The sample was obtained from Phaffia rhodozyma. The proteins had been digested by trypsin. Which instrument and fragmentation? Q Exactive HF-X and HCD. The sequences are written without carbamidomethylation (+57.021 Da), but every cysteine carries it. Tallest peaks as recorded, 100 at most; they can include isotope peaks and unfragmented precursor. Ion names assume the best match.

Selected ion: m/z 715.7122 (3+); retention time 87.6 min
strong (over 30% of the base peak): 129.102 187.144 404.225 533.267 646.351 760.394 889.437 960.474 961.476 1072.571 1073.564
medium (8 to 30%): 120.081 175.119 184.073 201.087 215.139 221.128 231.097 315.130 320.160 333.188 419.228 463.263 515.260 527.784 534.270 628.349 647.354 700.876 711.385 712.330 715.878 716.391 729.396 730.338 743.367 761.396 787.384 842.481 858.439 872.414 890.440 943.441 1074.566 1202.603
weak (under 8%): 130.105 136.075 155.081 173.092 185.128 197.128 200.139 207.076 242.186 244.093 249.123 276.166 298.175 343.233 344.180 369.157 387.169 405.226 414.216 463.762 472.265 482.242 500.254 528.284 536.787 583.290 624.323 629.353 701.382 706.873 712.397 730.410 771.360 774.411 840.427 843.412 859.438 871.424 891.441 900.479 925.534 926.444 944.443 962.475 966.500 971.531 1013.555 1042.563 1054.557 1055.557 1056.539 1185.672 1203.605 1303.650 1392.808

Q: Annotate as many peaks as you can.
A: 175.119: y1+ +R, 276.166: y2+ +T, 333.188: y3+ +G, 404.225: y4+ +A, 533.267: y5+ +E, 646.351: y6+ +I, 760.394: y7+ +N, 889.437: y8+ +E, 960.474: y9+ +A, 1073.564: y10+ +I, 1202.603: y11+ +E, 1303.650: y12+ +T, 215.139: b2+ +TI, 343.233: b3+ +K, 628.349: b6+ +PGM, 729.396: b7+ +T, 842.481: b8+ +L, 472.265: b9++ +T, 1072.571: b10+ +E, 536.787: b10++, 515.260: y5-H2O+, 743.367: y7-NH3+, 871.424: y8-H2O+, 872.414: y8-NH3+, 943.441: y9-NH3+, 1056.539: y10-NH3+, 197.128: b2-H2O+, 711.385: b7-H2O+, 463.263: b9-H2O++, 1054.557: b10-H2O+, 527.784: b10-H2O++, 187.144: a2+, 155.081: internal-PG, 173.092: internal-AE-CO, 185.128: internal-IA, 201.087: internal-AE, 231.097: internal-TE, 242.186: internal-IK, 244.093: internal-EN, 315.130: internal-AEN, 344.180: internal-LTE, 387.169: internal-PGMT, 414.216: internal-KPGM, 500.254: internal-PGMTL, 405.226: y4+ isotope, 463.762: b9-H2O++ isotope, 528.284: b10-H2O++ isotope, 534.270: y5+ isotope, 629.353: b6+ isotope, 647.354: y6+ isotope, 761.396: y7+ isotope, 890.440: y8+ isotope, 891.441: y8+ 2nd isotope, 944.443: y9-NH3+ isotope, 961.476: y9+ isotope, 962.475: y9+ 2nd isotope, 1055.557: b10-H2O+ isotope, 1074.566: y10+ isotope, 1203.605: y11+ isotope

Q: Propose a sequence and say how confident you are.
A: {"TIKPGMTLTEIAENIEAGTR": "99%"}

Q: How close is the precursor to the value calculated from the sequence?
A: Error in ppm: 0.0 (calculated m/z 715.7122).